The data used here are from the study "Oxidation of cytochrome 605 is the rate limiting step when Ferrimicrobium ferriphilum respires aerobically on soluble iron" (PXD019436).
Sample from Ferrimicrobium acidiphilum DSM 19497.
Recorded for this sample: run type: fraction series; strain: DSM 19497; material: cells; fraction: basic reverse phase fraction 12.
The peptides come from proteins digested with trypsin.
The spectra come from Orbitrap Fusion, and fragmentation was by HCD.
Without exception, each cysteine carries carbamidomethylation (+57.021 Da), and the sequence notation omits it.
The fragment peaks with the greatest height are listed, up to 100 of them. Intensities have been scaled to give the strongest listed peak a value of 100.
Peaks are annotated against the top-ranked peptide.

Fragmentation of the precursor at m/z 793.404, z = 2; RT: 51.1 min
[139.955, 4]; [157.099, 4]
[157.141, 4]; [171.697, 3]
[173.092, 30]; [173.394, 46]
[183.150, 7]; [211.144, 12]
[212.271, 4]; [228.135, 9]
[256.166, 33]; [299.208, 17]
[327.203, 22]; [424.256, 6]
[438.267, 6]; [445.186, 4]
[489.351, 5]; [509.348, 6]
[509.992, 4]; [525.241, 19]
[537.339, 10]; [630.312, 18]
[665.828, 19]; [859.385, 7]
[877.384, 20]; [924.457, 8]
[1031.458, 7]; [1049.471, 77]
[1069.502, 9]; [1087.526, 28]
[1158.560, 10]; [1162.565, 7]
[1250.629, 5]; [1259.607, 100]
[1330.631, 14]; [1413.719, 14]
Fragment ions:
173.092: y2 +PG
1049.471: y10
525.241: y10^2+
1162.565: y11 +L
1259.607: y12 +P
630.312: y12^2+
1330.631: y13 +A
665.828: y13^2+
157.099: b2 +VG
256.166: b3 +V
327.203: b4 +A
424.256: b5 +P
537.339: b6 +L
1413.719: b14
1031.458: y10-H2O
299.208: a4
509.348: a6
183.150: PL-CO internal
211.144: PL internal
228.135: GVA internal
445.186: GHSY internal
Best candidate: VGVAPLPTFSGHSYPG
Assignment confidence: highly likely, 90%
Not ruled out: -
Theoretical neutral mass: 1584.7936 Da
Matched intensity: 73%
Bond coverage: 6 of 15
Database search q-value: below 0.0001
Organism: Ferrimicrobium acidiphilum
Measured neutral mass: 1584.793 Da
Order not shown by the fragments: V1-G2, P7-Y14, P15-G16